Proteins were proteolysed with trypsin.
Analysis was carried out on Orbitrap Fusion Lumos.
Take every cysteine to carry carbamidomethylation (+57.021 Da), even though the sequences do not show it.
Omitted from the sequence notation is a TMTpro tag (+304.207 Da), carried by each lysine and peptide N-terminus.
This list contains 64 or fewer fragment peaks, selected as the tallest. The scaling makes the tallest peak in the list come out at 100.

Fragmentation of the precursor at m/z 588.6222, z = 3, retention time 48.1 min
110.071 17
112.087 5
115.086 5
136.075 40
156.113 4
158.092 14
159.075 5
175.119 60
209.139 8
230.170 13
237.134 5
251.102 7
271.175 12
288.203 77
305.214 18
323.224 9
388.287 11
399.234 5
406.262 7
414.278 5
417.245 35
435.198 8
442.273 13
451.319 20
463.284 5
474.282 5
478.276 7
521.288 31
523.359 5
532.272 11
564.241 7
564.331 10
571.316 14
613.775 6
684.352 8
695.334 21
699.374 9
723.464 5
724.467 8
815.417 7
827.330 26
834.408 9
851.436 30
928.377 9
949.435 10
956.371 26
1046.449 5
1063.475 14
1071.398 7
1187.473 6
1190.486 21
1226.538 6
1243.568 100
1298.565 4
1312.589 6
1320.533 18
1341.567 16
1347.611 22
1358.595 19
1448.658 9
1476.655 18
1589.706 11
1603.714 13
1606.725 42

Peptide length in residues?
11 residues in total.

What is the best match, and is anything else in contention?
TN(deam)YNDRYDEIR - confident

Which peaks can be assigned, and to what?
112.087 is imm. R-NH3; 136.075 is imm. Y; 158.092 is y1-NH3; 175.119 is y1; 271.175 is y2-NH3; 288.203 is y2; 305.214 is intact tag; 399.234 is y3-H2O; 406.262 is b1; 417.245 is y3; 435.198 is int DRY; 521.288 is b2; 532.272 is y4; 564.241 is int RYDE; 613.775 is y9-NH3^2+; 684.352 is b3; 695.334 is y5; 834.408 is y6-NH3; 851.436 is y6; 949.435 is y7-NH3; 1063.475 is y8-NH3; 1226.538 is y9-NH3; 1243.568 is y9; 1341.567 is y10-NH3; 1347.611 is b8; 1358.595 is y10; 1448.658 is a9; 1476.655 is b9

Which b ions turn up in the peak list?
b1, b2, b3, b8 and b9.

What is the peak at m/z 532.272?
m/z: 532.272 | Ion: y4 | Description: the last 4 residues (DEIR), charge 1+